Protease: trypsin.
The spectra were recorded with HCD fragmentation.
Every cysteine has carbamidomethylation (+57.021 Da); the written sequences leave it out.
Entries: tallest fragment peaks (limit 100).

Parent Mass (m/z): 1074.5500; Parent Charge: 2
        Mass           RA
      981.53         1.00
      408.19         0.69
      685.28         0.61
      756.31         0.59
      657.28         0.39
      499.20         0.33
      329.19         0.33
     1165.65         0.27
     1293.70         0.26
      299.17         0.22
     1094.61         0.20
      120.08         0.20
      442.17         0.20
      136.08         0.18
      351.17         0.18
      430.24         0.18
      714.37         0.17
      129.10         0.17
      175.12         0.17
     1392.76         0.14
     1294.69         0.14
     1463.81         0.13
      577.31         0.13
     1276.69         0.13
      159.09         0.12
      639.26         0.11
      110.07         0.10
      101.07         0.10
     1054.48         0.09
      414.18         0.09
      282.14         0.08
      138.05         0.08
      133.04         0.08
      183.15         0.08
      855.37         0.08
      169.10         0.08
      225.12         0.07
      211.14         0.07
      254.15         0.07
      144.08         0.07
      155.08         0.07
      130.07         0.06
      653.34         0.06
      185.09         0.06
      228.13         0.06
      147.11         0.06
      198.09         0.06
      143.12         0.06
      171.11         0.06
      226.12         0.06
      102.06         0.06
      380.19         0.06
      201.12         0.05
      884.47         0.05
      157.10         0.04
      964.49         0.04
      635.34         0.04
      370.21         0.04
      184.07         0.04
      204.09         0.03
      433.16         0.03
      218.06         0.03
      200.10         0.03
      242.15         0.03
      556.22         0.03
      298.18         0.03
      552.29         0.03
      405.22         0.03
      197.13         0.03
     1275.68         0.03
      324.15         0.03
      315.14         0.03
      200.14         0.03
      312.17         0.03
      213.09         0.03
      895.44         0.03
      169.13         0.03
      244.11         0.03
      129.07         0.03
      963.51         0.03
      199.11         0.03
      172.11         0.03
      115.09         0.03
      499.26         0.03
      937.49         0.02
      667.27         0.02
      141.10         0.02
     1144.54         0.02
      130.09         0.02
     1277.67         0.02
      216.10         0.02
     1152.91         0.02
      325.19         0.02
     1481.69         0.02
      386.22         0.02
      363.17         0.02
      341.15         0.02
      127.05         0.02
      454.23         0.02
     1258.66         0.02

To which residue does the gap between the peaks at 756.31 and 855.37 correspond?
Between the peaks lies a gap of 99.06, matching valine (V), for which the residue mass is 99.07.

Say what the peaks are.
175.12 → y1 +R
329.19 → y3 +PG
430.24 → y4 +T
577.31 → y5 +F
714.37 → y6 +H
884.47 → y8 +GL
981.53 → y9 +P
1094.61 → y10 +L
1165.65 → y11 +A
1293.70 → y12 +Q
1392.76 → y13 +V
1463.81 → y14 +A
225.12 → b2 +[-17.0265]-QL
282.14 → b3 +G
442.17 → b4 +C
499.20 → b5 +G
685.28 → b6 +W
756.31 → b7 +A
855.37 → b8 +V
1054.48 → b10 +QA
312.17 → y3-NH3
963.51 → y9-H2O
1276.69 → y12-NH3
667.27 → b6-H2O
197.13 → a2
254.15 → a3
414.18 → a4
657.28 → a6
143.12 → internal LG-CO
155.08 → internal PG
171.11 → internal LG
172.11 → internal QA-CO
183.15 → internal LP-CO
199.11 → internal TP
200.10 → internal QA
200.14 → internal VQ-CO
211.14 → internal LP
218.06 → internal GC
228.13 → internal VQ
244.11 → internal GW
299.17 → internal AVQ
315.14 → internal GWA
405.22 → internal PGLH
499.26 → internal LHFT
552.29 → internal PGLHF
653.34 → internal PGLHFT
101.07 → imm Q
110.07 → imm H
120.08 → imm F
133.04 → imm C(cam)
159.09 → imm W

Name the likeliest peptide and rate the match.
[-17.0265]-QLGCGWAVQALPGLHFTPGR
ID confidence: 0.99

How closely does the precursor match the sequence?
The theoretical value, m/z 1074.5440, yields a relative error of +5.6 ppm.

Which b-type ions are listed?
b2, b3, b4, b5, b6, b7, b8 and b10.

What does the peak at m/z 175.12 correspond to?
The ion at m/z 175.12 is y1, corresponding to the last residue (R), charge 1+.

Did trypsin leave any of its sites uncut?
Zero missed sites.